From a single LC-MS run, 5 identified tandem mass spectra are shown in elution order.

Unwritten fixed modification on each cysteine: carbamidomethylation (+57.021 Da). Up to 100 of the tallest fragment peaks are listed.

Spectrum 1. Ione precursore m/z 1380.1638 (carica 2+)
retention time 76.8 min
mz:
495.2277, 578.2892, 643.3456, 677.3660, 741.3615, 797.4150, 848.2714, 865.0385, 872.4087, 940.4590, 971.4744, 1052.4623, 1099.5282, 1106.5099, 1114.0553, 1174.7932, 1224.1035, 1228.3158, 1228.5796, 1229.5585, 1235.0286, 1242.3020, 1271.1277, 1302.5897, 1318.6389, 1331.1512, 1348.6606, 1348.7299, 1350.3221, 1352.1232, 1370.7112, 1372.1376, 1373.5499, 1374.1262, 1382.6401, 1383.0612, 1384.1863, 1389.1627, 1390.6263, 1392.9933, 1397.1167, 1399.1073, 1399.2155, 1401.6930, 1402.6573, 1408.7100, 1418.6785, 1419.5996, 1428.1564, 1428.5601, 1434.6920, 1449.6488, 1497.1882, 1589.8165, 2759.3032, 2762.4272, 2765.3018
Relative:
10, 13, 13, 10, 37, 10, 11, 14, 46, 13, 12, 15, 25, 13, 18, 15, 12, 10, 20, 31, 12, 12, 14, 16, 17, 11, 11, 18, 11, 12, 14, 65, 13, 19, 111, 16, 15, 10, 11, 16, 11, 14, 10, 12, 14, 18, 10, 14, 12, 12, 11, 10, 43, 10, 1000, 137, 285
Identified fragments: 578.2892 = y5; 677.3660 = b6-CH4SO; 741.3615 = b6; 872.4087 = b7; 971.4744 = b8; 1099.5282 = b9; 1106.5099 = y10; 1228.5796 = b10; 1434.6920 = y14; 2759.3032 = precursor
Likeliest peptide: FLYM[Oxidation]AVMVQEPTGGIAQEAEM[Oxidation]ANVK
Estimated confidence: good, 85%
Also possible: FLYMAVM[Oxidation]VQEPTGGIAQEAEM[Oxidation]ANVK - speculative, 5%
Calculated mass: 2758.3016 Da | Precursor error: +4.1 ppm | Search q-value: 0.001

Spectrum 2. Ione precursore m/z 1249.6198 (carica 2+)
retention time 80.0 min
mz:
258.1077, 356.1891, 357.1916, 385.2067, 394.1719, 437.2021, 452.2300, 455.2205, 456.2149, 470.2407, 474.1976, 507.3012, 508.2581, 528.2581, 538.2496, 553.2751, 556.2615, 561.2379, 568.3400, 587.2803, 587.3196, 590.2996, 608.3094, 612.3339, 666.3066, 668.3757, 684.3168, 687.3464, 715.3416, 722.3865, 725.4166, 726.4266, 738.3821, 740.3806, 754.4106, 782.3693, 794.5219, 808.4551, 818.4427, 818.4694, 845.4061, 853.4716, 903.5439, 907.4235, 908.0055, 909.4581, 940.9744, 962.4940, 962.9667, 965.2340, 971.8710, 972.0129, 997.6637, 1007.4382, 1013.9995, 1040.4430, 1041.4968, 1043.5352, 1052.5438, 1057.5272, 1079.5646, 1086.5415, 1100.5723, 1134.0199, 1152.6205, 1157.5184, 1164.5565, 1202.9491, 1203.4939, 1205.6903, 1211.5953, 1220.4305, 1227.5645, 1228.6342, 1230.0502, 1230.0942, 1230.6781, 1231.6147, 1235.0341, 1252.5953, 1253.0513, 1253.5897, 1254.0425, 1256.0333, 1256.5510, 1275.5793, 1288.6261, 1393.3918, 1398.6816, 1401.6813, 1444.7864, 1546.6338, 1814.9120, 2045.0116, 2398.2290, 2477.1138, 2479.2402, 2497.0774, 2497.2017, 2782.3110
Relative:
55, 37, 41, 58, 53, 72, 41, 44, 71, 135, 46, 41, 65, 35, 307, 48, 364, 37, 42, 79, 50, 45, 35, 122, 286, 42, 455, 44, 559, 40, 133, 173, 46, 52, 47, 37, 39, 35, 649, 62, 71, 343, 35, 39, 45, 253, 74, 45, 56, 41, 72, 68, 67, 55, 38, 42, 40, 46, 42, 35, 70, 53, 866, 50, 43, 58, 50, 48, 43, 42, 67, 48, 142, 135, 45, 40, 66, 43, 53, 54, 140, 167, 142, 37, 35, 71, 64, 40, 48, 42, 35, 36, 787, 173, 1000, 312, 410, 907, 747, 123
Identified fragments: 394.1719 = y3; 437.2021 = b4-H2O; 455.2205 = b4; 474.1976 = int. PGSMT; 538.2496 = b5-H2O; 556.2615 = b5; 590.2996 = y5-H2O; 608.3094 = y5; 666.3066 = b6-H2O; 684.3168 = b6; 818.4427 = y7; 907.4235 = b9-H2O; 962.9667 = y18-H2O²⁺; 1013.9995 = y19-NH3²⁺; 1100.5723 = y10; 1157.5184 = b11; 1211.5953 = y11-NH3; 1228.6342 = y11; 1252.5953 = b12-H2O; 1253.5897 = b12-NH3; 1398.6816 = b13; 1814.9120 = y17
Likeliest peptide: [Gln->pyro-Glu]-QTELTQPGSMTLQPGQPLTLSCK
Estimated confidence: good, 90%
Calculated mass: 2497.2193 Da | Precursor error: +2.3 ppm | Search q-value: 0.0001

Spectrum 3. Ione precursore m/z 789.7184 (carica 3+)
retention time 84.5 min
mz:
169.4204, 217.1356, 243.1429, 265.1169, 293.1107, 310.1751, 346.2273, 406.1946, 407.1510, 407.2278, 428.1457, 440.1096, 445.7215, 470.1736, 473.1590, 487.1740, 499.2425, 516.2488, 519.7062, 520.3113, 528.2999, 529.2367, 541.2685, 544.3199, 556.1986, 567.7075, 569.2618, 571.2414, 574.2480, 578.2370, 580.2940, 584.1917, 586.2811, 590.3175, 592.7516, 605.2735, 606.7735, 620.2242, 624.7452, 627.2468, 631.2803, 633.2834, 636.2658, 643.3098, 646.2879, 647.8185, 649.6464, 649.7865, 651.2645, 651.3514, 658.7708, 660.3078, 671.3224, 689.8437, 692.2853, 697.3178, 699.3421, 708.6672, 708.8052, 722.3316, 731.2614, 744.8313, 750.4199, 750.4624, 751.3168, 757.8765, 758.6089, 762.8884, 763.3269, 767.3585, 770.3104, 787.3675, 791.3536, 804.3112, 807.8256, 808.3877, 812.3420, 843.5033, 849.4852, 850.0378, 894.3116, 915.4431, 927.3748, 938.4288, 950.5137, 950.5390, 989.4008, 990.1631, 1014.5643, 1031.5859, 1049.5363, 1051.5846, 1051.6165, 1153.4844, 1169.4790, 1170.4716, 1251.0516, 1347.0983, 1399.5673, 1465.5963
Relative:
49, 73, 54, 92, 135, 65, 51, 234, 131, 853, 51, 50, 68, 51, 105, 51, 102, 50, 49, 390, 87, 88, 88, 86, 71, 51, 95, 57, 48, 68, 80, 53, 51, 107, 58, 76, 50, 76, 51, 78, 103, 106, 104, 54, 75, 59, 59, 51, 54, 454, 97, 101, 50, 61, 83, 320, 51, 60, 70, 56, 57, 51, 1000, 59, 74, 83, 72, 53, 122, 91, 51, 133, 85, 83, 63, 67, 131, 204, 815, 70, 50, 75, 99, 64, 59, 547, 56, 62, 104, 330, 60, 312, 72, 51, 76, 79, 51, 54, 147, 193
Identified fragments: 265.1169 = a2; 293.1107 = b2; 310.1751 = y2; 406.1946 = b3; 407.2278 = y3; 473.1590 = int. DQDN; 487.1740 = int. QDQD; 520.3113 = y4; 569.2618 = b4; 651.3514 = y5; 697.3178 = b5; 750.4199 = y6; 812.3420 = b6; 849.4852 = y7; 950.5390 = y8; 1051.5846 = y9; 1169.4790 = b9; 1399.5673 = b11-H2O
Likeliest peptide: YELYQDQDNFTTVVMLPYK
Estimated confidence: good, 90%
Calculated mass: 2366.1141 Da | Precursor error: +8.2 ppm | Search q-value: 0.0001

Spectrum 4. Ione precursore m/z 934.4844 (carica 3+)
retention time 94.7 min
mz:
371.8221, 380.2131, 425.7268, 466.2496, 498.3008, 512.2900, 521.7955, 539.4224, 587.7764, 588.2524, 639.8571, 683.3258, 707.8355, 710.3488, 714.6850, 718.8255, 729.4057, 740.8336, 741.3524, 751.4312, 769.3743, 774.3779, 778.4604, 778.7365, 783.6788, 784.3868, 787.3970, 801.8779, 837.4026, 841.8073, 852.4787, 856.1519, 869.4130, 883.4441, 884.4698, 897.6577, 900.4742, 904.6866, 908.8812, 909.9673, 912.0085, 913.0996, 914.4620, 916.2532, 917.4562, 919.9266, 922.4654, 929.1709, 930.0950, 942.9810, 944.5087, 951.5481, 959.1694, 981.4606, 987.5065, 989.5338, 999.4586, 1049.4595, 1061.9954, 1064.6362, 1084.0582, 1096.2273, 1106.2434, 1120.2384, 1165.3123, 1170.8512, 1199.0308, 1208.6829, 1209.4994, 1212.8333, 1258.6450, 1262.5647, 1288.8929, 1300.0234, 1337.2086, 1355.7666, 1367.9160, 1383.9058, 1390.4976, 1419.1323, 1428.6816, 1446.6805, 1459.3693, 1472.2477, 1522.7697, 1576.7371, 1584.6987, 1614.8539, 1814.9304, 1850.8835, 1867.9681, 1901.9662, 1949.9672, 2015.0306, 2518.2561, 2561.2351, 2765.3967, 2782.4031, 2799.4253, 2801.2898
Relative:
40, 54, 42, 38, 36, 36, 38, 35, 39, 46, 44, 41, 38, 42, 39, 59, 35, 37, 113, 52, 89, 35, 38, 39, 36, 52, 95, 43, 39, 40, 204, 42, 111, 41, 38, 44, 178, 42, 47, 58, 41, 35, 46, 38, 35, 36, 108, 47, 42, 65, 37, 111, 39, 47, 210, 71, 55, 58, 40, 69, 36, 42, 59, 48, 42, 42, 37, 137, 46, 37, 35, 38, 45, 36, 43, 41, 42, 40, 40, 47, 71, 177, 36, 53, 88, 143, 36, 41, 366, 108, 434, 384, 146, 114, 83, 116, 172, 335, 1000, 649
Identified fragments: 751.4312 = y7; 769.3743 = b7-H2O; 787.3970 = b7; 852.4787 = y8; 869.4130 = b16²⁺; 883.4441 = b8-NH3; 900.4742 = b8; 942.9810 = y18-NH3²⁺; 951.5481 = y9; 987.5065 = b9; 1064.6362 = y10; 1208.6829 = y12; 1337.2086 = y25²⁺; 1355.7666 = y13; 1428.6816 = b13-H2O; 1446.6805 = b13; 1576.7371 = b14-NH3; 1814.9304 = y17; 1850.8835 = b17; 1901.9662 = y18; 1949.9672 = b18; 2015.0306 = y19
Likeliest peptide: QKDSNTLLSPM[Oxidation]NTFGSLVTLYLGASK
Estimated confidence: good, 90%
Calculated mass: 2800.4317 Da | Precursor error: -0.1 ppm | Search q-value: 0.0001

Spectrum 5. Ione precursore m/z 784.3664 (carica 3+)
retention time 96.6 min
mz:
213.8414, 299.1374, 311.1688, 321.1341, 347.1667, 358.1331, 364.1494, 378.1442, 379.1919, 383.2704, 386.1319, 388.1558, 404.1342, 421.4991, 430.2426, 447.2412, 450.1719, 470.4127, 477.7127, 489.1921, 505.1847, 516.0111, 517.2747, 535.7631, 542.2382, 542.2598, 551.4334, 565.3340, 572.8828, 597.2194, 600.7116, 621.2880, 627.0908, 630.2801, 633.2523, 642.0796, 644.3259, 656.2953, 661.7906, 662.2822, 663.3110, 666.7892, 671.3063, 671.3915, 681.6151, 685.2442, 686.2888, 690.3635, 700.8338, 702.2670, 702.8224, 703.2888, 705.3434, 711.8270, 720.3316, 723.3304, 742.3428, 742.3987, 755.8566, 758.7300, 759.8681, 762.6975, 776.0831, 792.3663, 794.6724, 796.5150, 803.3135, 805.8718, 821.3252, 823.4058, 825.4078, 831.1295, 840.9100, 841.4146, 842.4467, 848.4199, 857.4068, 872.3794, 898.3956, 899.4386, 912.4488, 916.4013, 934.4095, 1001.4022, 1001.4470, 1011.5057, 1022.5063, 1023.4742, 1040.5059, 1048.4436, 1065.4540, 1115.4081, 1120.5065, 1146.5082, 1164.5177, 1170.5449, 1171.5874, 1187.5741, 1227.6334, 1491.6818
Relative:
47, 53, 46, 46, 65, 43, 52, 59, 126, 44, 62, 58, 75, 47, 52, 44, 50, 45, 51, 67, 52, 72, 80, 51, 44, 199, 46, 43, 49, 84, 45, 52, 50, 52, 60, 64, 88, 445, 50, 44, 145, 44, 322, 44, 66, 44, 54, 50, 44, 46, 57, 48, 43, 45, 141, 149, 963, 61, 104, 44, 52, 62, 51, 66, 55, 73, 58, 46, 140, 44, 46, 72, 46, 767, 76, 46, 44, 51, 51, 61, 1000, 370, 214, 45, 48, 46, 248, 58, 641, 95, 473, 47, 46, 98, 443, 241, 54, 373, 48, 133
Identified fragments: 364.1494 = int. AEY; 386.1319 = b5-H2O; 505.1847 = b6; 542.2598 = y4; 633.2523 = b7; 671.3063 = y5; 700.8338 = y12-NH3²⁺; 702.2670 = b8-H2O; 742.3428 = y6; 803.3135 = b9-H2O; 821.3252 = b9; 823.4058 = y7-H2O; 841.4146 = y7; 912.4488 = y8; 916.4013 = b10-H2O; 934.4095 = b10; 1023.4742 = y9-NH3; 1040.5059 = y9; 1065.4540 = b11; 1146.5082 = b12-H2O; 1164.5177 = b12; 1170.5449 = y10-NH3; 1187.5741 = y10
Likeliest peptide: GGDSSTQSTIMVFQAVAEYMTK
Estimated confidence: firm, 99%
Calculated mass: 2350.0821 Da | Precursor error: -2.0 ppm | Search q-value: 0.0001

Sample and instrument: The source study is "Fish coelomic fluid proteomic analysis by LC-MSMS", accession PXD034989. Protein digestion was performed with trypsin. MS instrument: timsTOF Pro.